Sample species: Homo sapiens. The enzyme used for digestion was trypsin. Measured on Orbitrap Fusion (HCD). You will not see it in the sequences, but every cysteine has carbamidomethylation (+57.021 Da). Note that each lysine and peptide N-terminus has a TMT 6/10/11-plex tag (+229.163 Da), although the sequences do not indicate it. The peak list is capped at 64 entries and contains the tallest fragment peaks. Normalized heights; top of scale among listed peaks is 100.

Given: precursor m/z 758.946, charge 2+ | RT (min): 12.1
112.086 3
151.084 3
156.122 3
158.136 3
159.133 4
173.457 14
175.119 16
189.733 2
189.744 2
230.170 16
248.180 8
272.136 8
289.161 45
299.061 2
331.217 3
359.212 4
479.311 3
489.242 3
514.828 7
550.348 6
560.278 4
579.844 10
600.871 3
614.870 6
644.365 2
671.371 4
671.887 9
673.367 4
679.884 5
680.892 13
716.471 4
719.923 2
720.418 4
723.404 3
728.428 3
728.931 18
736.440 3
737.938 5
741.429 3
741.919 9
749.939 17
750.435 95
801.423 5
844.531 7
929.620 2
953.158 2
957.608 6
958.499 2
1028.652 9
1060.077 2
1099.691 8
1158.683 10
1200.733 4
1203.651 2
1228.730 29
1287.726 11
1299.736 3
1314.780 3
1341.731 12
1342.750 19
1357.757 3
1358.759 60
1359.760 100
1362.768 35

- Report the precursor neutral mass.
  1515.877 Da = 2 × (m/z − 1.00728).

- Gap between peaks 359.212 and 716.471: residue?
  That is a gap of 357.259, so it matches lysine (K) with a TMT 6/10/11-plex tag (residue mass 357.258).

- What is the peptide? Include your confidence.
  EKQLAAENR (99%)

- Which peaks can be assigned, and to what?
  y1 at 175.119 | y2 at 289.161 | y4 at 489.242 | y5 at 560.278 | y6 at 673.367 | y7 at 801.423 | y8 at 1158.683 | y8²⁺ at 579.844 | b1 at 359.212 | b2 at 716.471 | b3 at 844.531 | b4 at 957.608 | b4²⁺ at 479.311 | b5 at 1028.652 | b5²⁺ at 514.828 | b6 at 1099.691 | b6²⁺ at 550.348 | b7 at 1228.730 | b7²⁺ at 614.870 | b8²⁺ at 671.887 | y2-NH3 at 272.136 | a1 at 331.217 | a4 at 929.620 | a7 at 1200.733 | precursor-H2O²⁺ at 749.939 | precursor-NH3²⁺ at 750.435 | R-NH3 immonium at 112.086 | intact tag at 230.170